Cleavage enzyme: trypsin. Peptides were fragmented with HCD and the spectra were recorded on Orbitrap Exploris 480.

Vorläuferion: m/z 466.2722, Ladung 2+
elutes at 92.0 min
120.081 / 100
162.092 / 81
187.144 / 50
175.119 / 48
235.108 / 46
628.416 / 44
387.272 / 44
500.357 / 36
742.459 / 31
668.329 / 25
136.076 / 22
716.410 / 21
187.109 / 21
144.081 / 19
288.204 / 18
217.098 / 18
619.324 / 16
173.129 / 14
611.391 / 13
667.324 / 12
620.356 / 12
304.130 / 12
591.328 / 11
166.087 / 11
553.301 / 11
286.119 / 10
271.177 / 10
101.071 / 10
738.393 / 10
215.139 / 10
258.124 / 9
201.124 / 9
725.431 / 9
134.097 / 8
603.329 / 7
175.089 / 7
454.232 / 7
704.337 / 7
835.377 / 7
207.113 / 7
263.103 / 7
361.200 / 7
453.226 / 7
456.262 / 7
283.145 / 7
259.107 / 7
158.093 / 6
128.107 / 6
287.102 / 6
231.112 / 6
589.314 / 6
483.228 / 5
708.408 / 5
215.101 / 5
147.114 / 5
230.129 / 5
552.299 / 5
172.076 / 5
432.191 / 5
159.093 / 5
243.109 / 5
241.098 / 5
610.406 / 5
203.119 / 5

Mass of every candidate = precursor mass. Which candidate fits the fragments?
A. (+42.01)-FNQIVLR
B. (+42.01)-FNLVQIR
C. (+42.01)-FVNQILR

The answer is (+42.01)-FNQIVLR, option A.

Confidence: 85%
Assigned peaks:
* 175.12 = y1+
* 288.20 = y2+
* 387.27 = y3+
* 500.36 = y4+
* 628.42 = y5+
* 742.46 = y6+
* 304.13 = b2+
* 432.19 = b3+
* 158.09 = y1-NH3+
* 271.18 = y2-NH3+
* 611.39 = y5-NH3+
* 725.43 = y6-NH3+
* 286.12 = b2-H2O+
* 287.10 = b2-NH3+
* 162.09 = a1+
* 243.11 = int(NQ)
* 101.07 = immonium Q
* 120.08 = immonium F